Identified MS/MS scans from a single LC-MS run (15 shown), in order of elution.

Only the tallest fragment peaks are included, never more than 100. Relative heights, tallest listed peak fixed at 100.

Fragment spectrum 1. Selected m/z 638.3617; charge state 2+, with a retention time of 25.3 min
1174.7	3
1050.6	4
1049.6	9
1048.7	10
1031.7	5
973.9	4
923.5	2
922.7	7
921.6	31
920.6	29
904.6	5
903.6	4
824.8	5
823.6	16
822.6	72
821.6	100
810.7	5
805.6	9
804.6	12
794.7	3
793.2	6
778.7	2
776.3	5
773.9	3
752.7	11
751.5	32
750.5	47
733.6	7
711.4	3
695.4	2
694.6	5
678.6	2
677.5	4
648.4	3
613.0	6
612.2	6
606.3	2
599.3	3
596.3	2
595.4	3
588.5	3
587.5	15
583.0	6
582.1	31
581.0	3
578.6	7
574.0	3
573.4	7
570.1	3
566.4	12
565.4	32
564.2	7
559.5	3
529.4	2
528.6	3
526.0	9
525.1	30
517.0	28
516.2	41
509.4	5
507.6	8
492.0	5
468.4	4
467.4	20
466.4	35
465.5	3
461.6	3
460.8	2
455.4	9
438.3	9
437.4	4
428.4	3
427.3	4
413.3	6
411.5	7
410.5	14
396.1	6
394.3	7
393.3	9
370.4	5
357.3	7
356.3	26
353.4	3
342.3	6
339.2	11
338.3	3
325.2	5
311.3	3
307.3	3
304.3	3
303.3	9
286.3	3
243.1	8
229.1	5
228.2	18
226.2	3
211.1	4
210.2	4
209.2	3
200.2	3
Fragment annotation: 821.6 y7, 750.5 y6, 466.4 y3, 565.4 y4, 582.1 y10^2, 525.1 y9^2, 920.6 y8, 356.3 b3, 228.2 b2, 804.6 y7-NH3, 566.4 y4 M+1, 339.2 b3-NH3, 1048.7 y9, 303.3 y2, 455.4 b4, 438.3 b4-NH3, 357.3 b3 M+1, 810.7 b8, 1031.7 y9-NH3, 509.4 b5-NH3, 211.1 b2-NH3, 427.3 a4, 210.2 b2-H2O, 903.6 y8-NH3, 437.4 b4-H2O, 286.3 y2-NH3, 711.4 b7, 200.2 a2, 338.3 b3-H2O
Peptide matches: {"LNQVANAVYKR": "confident, 99%"}
Mods: none; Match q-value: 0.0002; Residues whose order the peaks leave open: N6-A7, K10-R11

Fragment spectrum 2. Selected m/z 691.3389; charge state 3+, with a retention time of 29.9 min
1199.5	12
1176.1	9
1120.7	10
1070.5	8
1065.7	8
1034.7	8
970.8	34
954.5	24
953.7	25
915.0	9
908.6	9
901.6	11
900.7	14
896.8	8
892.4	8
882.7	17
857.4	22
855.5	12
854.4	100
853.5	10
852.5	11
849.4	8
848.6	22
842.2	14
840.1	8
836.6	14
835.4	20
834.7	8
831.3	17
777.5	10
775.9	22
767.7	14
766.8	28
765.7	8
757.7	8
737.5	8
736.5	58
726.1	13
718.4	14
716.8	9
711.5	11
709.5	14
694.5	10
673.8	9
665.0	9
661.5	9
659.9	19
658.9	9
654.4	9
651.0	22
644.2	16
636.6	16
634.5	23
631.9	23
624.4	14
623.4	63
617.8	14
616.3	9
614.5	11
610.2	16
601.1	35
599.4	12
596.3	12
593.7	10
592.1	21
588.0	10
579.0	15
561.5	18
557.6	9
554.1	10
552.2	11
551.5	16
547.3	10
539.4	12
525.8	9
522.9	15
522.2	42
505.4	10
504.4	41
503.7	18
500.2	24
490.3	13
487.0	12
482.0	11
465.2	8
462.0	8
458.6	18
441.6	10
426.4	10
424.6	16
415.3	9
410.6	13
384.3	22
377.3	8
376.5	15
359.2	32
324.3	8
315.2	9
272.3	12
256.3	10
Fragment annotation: 854.4 y7, 623.4 y5, 736.5 b8, 522.2 y4, 504.4 y4-H2O, 601.1 b13-H2O^2, 359.2 y3, 953.7 y8, 857.4 b17^2, 775.9 b16^2, 610.2 b13^2, 551.5 b5 or b12-H2O^2, 624.4 y5 M+1, 855.5 y7 M+1, 272.3 y2, 694.5 y6, 505.4 y4-H2O M+1, 737.5 b8 M+1
Peptide matches: {"LHTQAGGAPTGQVC(+57.02)ATYSPR": "confident, 99%"}
Mods: carbamidomethylation on C14; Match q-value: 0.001; Protein match: Chromosome 16 open reading frame 82 (C16orf82, A0A8W4FQC6); Residues whose order the peaks leave open: L1-A8, P9-Q12, P19-R20

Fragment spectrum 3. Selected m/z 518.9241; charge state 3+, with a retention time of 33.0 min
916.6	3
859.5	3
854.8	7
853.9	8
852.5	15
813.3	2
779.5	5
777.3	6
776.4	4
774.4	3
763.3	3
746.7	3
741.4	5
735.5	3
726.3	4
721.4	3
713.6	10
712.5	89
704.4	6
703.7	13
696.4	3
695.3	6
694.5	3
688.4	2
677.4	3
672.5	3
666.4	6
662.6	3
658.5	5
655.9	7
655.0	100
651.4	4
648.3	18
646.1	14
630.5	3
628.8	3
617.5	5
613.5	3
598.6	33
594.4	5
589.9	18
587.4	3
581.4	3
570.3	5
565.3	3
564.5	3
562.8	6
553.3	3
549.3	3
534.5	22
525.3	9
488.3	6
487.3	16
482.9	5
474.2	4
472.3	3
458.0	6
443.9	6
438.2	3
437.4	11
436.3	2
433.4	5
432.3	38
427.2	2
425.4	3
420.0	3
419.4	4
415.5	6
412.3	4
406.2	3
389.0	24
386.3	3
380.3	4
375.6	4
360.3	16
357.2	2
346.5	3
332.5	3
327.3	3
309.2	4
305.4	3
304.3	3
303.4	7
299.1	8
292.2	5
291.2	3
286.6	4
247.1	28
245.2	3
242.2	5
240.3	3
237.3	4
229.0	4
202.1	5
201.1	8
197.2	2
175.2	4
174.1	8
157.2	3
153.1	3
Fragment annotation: 655.0 y11^2, 712.5 y12^2, 432.3 y4, 598.6 y10^2, 247.1 b2, 389.0 y7^2, 534.5 y9^2, 648.3 y6, 360.3 b3, 646.1 y11-H2O^2, 703.7 y12-H2O^2 or y12-NH3^2, 525.3 y9-H2O^2, 433.4 y4 M+1, 651.4 b5, 776.4 y7
Peptide matches: {"MDLQYQKESGSLR": "confident, 99%"}
Mods: none; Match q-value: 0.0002; Residues whose order the peaks leave open: E8-S9, G10-R13

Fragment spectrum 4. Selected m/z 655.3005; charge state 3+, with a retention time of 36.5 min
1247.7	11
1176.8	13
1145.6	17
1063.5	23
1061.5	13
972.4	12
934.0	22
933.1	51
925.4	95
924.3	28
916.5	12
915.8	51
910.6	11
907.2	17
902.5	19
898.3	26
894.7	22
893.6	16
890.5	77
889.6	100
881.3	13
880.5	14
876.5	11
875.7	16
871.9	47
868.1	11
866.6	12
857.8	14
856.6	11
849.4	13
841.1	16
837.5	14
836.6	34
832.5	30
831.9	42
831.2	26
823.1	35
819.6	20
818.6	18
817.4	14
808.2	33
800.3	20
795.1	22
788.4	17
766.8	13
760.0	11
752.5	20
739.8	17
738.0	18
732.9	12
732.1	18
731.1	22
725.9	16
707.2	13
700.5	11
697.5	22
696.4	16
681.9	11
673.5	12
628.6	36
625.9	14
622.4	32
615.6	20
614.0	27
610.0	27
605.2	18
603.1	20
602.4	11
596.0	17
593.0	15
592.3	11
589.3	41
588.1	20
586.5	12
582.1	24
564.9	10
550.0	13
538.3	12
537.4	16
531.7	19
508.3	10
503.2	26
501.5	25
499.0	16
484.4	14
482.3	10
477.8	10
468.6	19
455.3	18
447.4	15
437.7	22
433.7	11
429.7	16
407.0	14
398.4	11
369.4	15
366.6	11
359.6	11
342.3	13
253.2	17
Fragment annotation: 889.6 y16^2, 925.4 b17^2, 915.8 b17-H2O^2, 933.1 y17^2, 589.3 y10^2, 622.4 y17^3, 503.2 b5, 831.2 b15^2, 1063.5 y9, 788.4 b8 or y14^2, 681.9 y12^2, 602.4 b6
Peptide matches: {"VSSDNVADLHDKYSESTP": "confident, 99%"}
Mods: none; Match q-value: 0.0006; Residues whose order the peaks leave open: S3-N5, A7-D8, H10-E15, S16-T17

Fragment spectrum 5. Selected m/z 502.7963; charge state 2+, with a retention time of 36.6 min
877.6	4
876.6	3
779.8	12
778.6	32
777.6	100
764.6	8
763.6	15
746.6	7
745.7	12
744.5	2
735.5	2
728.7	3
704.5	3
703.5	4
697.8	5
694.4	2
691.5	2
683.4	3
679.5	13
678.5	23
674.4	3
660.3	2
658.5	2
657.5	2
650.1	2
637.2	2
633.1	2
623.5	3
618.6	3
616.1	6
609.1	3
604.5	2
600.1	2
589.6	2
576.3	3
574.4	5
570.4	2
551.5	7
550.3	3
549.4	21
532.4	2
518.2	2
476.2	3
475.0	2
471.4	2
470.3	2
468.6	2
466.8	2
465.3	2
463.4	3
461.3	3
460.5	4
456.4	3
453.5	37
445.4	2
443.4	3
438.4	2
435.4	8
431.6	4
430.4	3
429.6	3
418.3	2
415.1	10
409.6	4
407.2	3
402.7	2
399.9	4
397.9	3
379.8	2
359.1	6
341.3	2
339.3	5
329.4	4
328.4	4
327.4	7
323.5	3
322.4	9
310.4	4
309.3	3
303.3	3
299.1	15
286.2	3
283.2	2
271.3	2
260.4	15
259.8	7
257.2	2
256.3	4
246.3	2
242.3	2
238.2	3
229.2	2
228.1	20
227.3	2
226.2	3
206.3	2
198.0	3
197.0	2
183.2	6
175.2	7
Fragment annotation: 777.6 y6, 453.5 y7^2, 778.6 y6 M+1, 678.5 y5, 549.4 y4, 228.1 b2, 679.5 y5 M+1, 322.4 y2, 435.4 y3, 175.2 y1, 327.4 b3, 310.4 b3-NH3, 683.4 b6, 550.3 y4 M+1, 456.4 b4, 309.3 b3-H2O, 570.4 b5, 532.4 y4-NH3
Peptide matches: {"VKVENLFR": "confident, 99%"}
Mods: none; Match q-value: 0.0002; Residues whose order the peaks leave open: none

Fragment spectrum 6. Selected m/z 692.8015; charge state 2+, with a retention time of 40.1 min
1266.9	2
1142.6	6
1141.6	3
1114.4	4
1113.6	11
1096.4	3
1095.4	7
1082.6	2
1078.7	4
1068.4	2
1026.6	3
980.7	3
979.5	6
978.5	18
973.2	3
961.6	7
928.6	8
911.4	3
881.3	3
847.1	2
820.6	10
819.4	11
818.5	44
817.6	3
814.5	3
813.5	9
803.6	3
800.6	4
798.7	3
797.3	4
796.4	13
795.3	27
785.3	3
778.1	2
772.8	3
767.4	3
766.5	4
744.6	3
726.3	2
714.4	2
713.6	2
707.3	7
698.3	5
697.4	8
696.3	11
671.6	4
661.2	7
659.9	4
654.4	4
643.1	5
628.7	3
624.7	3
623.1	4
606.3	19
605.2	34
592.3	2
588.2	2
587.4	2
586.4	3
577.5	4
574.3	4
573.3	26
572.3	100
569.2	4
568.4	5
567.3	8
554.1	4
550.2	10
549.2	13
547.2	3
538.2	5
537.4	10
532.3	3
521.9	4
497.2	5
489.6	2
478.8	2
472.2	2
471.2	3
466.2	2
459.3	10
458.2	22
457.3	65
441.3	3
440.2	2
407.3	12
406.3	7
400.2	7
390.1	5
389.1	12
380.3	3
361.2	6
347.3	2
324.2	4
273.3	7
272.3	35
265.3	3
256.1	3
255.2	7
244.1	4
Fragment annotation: 572.3 y5, 457.3 y4, 818.5 y7, 272.3 y2, 795.3 b6-H2O, 573.3 y5 M+1, 458.2 y4 M+1, 978.5 y8, 549.2 b4-H2O, 407.3 b3, 819.4 y7 M+1, 1113.6 b9, 696.3 b5-H2O, 813.5 b6, 928.6 b7, 567.3 b4, 1095.4 b9-H2O, 255.2 y2-NH3, 979.5 y8 M+1, 1114.4 b9 M+1, 654.4 y6-NH3, 800.6 y7-H2O, 244.1 b2, 1141.6 y9, 911.4 b7-NH3, 814.5 b6 M+1, 714.4 b5
Peptide matches: {"ENYC(+57.02)FVDGQPR": "confident, 99%"}
Mods: carbamidomethylation on C4; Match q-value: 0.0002; Residues whose order the peaks leave open: E1-N2, G8-Q9, P10-R11

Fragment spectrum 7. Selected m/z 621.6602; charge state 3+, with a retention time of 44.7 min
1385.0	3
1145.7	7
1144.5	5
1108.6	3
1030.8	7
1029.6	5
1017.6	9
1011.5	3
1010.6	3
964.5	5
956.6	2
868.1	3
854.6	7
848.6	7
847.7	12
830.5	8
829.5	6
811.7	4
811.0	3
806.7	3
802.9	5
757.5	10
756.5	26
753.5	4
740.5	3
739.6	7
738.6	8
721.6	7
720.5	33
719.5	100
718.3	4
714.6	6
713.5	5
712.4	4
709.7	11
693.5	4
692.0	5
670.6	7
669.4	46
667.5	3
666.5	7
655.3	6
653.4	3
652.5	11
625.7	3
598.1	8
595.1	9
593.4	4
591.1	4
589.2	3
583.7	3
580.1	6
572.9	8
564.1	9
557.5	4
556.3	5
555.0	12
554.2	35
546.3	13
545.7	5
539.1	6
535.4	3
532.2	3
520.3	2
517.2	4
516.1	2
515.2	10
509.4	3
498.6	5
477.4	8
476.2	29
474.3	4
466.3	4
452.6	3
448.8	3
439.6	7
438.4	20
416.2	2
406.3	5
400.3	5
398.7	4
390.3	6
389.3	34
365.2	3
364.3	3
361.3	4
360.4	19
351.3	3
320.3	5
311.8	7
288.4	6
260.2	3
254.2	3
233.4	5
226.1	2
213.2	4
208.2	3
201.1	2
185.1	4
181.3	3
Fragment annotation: 719.5 y7, 669.4 b6, 554.2 y10^2, 720.5 y7 M+1, 756.5 b7, 438.4 y4, 360.4 y7^2, 847.7 y8, 652.5 b6-NH3, 757.5 b7 M+1, 564.1 b10-H2O^2, 738.6 b7-H2O, 598.1 y11^2, 830.5 y8-NH3, 572.9 b10^2, 439.6 y4 M+1, 670.6 b6 M+1, 848.6 y8 M+1, 556.3 b5, 1010.6 y9, 653.4 b6-NH3 M+1
Peptide matches: {"IQGQELSPYQPPSPPPK": "confident, 99%"}
Mods: none; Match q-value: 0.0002; Residues whose order the peaks leave open: I1-E5, P11-S13, P14-K17

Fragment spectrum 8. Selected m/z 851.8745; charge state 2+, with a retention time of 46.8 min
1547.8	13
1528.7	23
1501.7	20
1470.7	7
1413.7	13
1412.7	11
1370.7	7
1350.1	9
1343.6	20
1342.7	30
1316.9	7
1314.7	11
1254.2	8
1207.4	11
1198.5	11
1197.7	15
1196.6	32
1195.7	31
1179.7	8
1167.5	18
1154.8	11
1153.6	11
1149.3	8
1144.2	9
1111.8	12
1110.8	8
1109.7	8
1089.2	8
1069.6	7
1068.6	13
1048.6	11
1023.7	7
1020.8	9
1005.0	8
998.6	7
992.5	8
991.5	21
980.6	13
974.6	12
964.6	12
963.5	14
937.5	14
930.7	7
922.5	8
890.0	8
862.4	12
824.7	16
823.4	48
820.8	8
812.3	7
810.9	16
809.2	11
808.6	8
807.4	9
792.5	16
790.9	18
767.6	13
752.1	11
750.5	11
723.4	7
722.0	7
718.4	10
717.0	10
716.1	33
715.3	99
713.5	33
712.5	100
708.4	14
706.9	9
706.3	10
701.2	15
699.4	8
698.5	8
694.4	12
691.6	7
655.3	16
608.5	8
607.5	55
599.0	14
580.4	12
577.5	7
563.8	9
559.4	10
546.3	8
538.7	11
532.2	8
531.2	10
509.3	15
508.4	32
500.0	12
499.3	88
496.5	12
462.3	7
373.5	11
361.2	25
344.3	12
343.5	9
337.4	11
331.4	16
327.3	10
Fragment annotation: 712.5 y5, 715.3 y11^2, 499.3 y7^2, 607.5 y9^2, 823.4 y6-H2O, 713.5 y5 M+1, 1196.6 y9-NH3, 508.4 y3, 1195.7 b11, 1342.7 y10, 361.2 b4 or y2, 1528.7 b13, 991.5 b9, 1343.6 y10 M+1, 1167.5 a11, 655.3 y4, 1197.7 y9-NH3 M+1, 509.3 y3 M+1, 963.5 a9, 694.4 y5-H2O, 862.4 b8, 1412.7 y11-NH3, 1048.6 b10, 706.3 b7, 1109.7 y8-NH3, 992.5 b9 M+1, 462.3 a5, 577.5 b6
Peptide matches: {"SGESESEREGFFWR": "confident, 99%"}
Mods: none; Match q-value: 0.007; Residues whose order the peaks leave open: S1-E3, F12-W13

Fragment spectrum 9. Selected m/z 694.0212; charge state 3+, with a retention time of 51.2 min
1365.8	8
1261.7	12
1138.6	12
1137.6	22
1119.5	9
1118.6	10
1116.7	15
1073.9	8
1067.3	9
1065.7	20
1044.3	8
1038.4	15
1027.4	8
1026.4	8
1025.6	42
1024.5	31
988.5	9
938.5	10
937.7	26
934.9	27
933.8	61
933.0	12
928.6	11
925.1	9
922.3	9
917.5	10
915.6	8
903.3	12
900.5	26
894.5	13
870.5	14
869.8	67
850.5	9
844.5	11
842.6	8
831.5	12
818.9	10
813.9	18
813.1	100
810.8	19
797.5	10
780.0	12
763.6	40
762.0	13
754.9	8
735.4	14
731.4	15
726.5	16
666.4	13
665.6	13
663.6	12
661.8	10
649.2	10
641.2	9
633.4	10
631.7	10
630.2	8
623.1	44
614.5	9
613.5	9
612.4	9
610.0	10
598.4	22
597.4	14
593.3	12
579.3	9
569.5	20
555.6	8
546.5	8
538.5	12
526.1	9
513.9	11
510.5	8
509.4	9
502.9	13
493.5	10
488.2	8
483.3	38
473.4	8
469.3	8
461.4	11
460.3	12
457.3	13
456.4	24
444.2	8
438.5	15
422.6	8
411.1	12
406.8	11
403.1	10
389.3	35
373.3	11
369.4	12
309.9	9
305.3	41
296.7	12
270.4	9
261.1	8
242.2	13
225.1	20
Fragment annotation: 813.1 y15^2, 869.8 y16^2, 933.8 y17^2, 623.1 y17^3, 763.6 y14^2, 483.3 y5, 1024.5 y10, 456.4 b4, 1137.6 y11, 598.4 y6, 569.5 y11^2, 735.4 y7, 242.2 y5^2, 369.4 y3, 1138.6 y11 M+1, 844.5 b7, 850.5 y8, 469.3 y9^2, 1365.8 y13, 915.6 a8
Peptide matches: {"TLKIVC(+57.02)EVLSSDHDGGPPR": "confident, 99%"}
Mods: carbamidomethylation on C6; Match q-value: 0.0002; Protein match: Rhophilin associated tail protein 1 (ROPN1, I3LT05); Residues whose order the peaks leave open: T1-L2, P17-R19

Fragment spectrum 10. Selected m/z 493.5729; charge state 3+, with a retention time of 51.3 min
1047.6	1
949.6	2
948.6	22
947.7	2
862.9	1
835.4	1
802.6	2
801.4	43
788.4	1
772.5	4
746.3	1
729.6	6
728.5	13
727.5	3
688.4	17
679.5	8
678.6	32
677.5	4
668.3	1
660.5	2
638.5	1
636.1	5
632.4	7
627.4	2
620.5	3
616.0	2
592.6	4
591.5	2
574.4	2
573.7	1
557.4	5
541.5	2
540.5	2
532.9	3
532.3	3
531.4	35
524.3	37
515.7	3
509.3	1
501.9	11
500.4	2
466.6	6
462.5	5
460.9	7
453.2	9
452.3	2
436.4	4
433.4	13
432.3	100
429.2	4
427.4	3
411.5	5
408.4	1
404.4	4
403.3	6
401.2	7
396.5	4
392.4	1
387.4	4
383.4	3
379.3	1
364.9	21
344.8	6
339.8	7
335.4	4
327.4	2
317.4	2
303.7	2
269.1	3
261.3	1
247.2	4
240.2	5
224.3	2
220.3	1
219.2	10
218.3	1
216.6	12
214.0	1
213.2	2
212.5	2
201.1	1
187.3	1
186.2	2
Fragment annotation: 432.3 y3, 801.4 b6, 524.3 b8^2, 531.4 y4, 678.6 y5, 948.6 b7, 688.4 b5, 433.4 y3 M+1, 216.6 y3^2, 453.2 y7^2, 679.5 y5 M+1, 401.2 b6^2, 339.8 y5^2, 344.8 b5^2, 396.5 y6^2, 335.4 y2, 532.3 y4 M+1, 949.6 b7 M+1, 574.4 b4, 1047.6 b8
Peptide matches: {"HIC(+57.02)YNLFVPC(+57.02)R": "confident, 99%"}
Mods: carbamidomethylation on C3 and carbamidomethylation on C10; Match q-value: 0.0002; Residues whose order the peaks leave open: H1-Y4, C10-R11

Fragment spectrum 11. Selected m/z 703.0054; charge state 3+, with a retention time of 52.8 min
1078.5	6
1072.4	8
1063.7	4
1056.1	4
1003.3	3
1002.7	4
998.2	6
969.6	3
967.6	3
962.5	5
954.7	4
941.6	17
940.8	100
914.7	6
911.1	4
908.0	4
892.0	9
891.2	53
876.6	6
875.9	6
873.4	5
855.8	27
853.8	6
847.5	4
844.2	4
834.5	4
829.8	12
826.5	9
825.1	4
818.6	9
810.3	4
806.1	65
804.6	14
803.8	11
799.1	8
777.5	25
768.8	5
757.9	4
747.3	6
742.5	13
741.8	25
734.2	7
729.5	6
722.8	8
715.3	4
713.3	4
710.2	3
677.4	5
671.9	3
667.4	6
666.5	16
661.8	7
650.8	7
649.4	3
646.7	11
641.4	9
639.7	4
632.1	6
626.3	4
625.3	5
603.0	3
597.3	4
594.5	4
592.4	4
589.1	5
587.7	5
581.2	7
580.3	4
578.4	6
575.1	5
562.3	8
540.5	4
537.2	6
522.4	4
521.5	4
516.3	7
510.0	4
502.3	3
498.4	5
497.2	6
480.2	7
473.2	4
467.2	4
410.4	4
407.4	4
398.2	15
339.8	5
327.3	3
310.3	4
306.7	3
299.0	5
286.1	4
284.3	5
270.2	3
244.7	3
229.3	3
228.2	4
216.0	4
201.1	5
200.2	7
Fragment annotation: 940.8 y18^2, 806.1 y15^2, 891.2 y17^2, 855.8 y16^2, 741.8 y13^2, 777.5 y14^2, 398.2 b4, 497.2 b5, 625.3 b7, 228.2 b2, 327.3 b3
Peptide matches: {"NIVAVGAGFC(+57.02)DGLHYGNNTK": "confident, 99%"}
Mods: carbamidomethylation on C10; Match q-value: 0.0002; Residues whose order the peaks leave open: N1-I2, G8-K20

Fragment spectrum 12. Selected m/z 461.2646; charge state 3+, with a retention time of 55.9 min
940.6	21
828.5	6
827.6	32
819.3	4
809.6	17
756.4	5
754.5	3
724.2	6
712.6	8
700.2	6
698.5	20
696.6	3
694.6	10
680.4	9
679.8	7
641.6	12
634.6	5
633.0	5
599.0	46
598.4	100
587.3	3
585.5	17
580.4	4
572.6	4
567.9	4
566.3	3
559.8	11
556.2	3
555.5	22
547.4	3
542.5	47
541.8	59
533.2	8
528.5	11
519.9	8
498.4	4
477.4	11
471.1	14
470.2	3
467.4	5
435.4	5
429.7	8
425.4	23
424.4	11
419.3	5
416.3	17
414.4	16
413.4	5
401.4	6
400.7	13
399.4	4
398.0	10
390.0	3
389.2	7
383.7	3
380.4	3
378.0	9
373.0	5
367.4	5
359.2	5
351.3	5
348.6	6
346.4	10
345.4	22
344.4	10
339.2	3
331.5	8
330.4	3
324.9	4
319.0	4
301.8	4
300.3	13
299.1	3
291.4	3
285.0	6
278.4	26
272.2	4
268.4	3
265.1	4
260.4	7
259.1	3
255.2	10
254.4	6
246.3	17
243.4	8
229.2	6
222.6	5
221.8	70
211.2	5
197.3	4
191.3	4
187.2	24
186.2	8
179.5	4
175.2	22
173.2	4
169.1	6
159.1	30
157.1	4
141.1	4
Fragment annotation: 598.4 y10^2, 221.8 y4^2, 541.8 y9^2, 827.6 b7, 278.4 y5^2, 187.2 b2, 425.4 y4-NH3, 555.5 y5, 345.4 y3, 175.2 y1, 940.6 b8, 698.5 b6, 246.3 y2, 585.5 b5, 809.6 b7-H2O, 414.4 b7^2, 471.1 b8^2, 300.3 b3, 424.4 y4-H2O, 477.4 y8^2, 828.5 b7 M+1
Peptide matches: {"DALERLELPVAR": "confident, 99%"}
Mods: none; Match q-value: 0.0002; Residues whose order the peaks leave open: D1-A2

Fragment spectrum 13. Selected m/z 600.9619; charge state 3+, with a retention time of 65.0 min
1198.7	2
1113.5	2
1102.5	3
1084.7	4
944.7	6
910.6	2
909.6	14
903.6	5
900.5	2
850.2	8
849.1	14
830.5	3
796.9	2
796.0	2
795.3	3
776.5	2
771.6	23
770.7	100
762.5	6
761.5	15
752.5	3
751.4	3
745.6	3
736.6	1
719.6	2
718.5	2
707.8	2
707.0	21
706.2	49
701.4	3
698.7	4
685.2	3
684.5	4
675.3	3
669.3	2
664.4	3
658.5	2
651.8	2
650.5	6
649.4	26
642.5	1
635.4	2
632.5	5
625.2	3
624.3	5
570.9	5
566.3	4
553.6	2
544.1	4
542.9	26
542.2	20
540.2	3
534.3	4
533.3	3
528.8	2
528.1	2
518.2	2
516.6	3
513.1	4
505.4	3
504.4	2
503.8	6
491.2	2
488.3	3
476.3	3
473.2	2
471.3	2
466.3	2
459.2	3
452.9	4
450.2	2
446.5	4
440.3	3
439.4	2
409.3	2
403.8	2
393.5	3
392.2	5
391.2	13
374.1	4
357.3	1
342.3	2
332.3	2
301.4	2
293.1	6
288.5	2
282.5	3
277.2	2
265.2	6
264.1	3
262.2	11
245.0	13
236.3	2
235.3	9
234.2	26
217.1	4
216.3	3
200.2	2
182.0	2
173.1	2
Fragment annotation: 770.7 y13^2, 706.2 y12^2, 649.4 y11^2, 234.2 a2, 542.2 y9^2, 761.5 y13-H2O^2, 391.2 b3, 245.0 b2-NH3, 262.2 b2, 624.3 y5, 392.2 b3 M+1, 374.1 b3-NH3, 625.2 y5 M+1, 504.4 b4, 718.5 b6
Peptide matches: {"NFELVDPSFQWHGPK": "confident, 99%"}
Mods: none; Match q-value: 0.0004; Protein match: Zona pellucida-binding protein 1 (ZPBP, Q29108); Residues whose order the peaks leave open: N1-F2, V5-D6, P7-Q10, W11-K15

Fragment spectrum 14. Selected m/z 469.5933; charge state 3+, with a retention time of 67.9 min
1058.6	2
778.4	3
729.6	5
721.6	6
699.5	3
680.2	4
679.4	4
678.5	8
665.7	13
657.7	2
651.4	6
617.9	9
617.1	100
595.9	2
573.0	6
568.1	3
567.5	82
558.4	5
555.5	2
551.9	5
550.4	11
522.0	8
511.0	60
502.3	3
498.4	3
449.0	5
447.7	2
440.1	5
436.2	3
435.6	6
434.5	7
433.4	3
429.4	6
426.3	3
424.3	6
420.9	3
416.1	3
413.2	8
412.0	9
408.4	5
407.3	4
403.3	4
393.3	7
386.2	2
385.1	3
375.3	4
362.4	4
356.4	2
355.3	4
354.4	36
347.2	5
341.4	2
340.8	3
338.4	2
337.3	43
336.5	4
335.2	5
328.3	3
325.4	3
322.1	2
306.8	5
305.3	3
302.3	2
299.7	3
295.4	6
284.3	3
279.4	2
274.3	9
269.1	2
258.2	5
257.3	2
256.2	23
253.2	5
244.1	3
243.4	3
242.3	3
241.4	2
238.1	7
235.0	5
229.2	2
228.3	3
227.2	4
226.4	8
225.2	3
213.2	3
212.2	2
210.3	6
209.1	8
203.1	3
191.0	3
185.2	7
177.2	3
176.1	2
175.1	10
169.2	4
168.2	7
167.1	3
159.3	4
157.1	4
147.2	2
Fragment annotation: 617.1 y10^2 or b11^2, 567.5 y9^2, 511.0 y8^2, 256.2 b3-H2O, 550.4 y4, 175.1 b2 or y1, 274.3 b3, 412.0 y10^3, 678.5 y5, 729.6 b7, 679.4 y5 M+1
Peptide matches: {"SSVLDKVQDFLR": "confident, 99%"}
Mods: none; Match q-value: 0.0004; Protein match: Phospholipase B-like (PLBD1, A0A8D1QID7); Residues whose order the peaks leave open: D5-V7, D9-R12

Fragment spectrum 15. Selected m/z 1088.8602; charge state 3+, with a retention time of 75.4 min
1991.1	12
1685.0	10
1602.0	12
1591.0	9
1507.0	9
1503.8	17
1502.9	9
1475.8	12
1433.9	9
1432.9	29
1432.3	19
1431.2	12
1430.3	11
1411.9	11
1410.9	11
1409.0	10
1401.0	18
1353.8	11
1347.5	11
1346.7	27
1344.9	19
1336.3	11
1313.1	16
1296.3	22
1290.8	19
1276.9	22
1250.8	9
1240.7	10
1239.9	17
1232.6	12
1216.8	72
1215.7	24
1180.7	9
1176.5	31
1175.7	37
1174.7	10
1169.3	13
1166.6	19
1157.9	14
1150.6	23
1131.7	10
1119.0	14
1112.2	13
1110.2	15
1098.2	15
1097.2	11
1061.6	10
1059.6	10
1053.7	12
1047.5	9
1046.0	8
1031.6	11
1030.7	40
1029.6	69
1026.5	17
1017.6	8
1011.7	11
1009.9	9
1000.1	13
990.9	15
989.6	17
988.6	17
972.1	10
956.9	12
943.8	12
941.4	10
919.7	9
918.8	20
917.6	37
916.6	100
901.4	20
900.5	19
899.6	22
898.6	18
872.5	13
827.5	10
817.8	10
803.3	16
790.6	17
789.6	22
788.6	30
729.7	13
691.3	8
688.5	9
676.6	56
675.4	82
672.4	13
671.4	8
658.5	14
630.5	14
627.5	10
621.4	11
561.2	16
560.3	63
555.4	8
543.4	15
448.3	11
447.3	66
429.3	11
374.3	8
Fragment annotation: 916.6 y8, 675.4 y6, 1029.6 y9, 447.3 y4, 560.3 y5, 1030.7 y9 M+1, 788.6 y7, 1346.7 b12, 1215.7 y10, 899.6 y8-NH3 or b8-H2O, 1344.9 y11 or b24-NH3^2, 898.6 y8-H2O, 988.6 b9, 561.2 y5 M+1, 429.3 y4-H2O, 448.3 y4 M+1, 1174.7 b10 or y21^2, 1502.9 y13, 1046.0 y19^2
Peptide matches: {"LDNQGKFNAWTAQSNSASEWLQIDLGSQR": "confident, 99%"}
Mods: none; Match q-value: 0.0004; Residues whose order the peaks leave open: L1-A9, T11-A12, Q13-S16, A17-E19, G26-R29

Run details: Origin (species): Sus scrofa domesticus. SDS protein extraction, SDS-PAGE (4-20%) cut into 20 bands, in-gel digestion, C18 zip-tip cleanup; nanoLC (PepMap C18 50 cm, 90 min gradient) on LTQ Orbitrap Velos, positive DDA top-20 CID. The protease used was trypsin. Recorded with CID fragmentation (instrument: LTQ Orbitrap Velos). Expect fragment mass errors of up to 0.5 m/z.